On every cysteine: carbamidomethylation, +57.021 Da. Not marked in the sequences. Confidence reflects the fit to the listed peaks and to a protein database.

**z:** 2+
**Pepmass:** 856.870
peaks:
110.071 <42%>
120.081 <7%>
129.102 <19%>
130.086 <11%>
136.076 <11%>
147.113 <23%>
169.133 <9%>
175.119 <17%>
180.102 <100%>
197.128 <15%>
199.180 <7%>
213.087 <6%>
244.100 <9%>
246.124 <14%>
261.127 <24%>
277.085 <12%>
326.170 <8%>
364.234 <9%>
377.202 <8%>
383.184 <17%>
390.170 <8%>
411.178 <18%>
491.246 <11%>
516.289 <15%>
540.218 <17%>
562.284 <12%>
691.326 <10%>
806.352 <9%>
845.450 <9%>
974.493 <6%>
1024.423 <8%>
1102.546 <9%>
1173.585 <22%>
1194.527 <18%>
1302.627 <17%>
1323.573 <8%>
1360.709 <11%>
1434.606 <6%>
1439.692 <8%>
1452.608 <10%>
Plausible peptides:
1) LM(ox)EEGLW(diox)DEANTEK [90%]
Molecular formula: C71H109N17O30S | Calculated mass: 1711.7247 Da | Share of listed intensity explained: 35% | Bonds covered: 10 of 13 | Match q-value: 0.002 | Observed mass: 1711.725 Da
Labelled peaks:
y1-H2O 129.102
y1-NH3 130.086
y1 147.113
b2-CH4SO 197.128
b2 261.127
b3-CH4SO 326.170
y3 377.202
b3 390.170
y4 491.246
y5 562.284
y6 691.326
y7 806.352
y8 1024.423
y10 1194.527
y11 1323.573
y12-H2O 1434.606
y12 1452.608

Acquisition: The study covers Spodoptera frugiperda and Trichoplusia ni. The sample: strain: Sf21; material: cells; extract: tryptic peptides, high pH reversed-phase prefractionated; method: MaxQuant Andromeda peak list, HCD FTMS. Proteins were subjected to digestion with trypsin. Processing: isotope clusters collapsed and converted to charge 1; other peaks left as measured.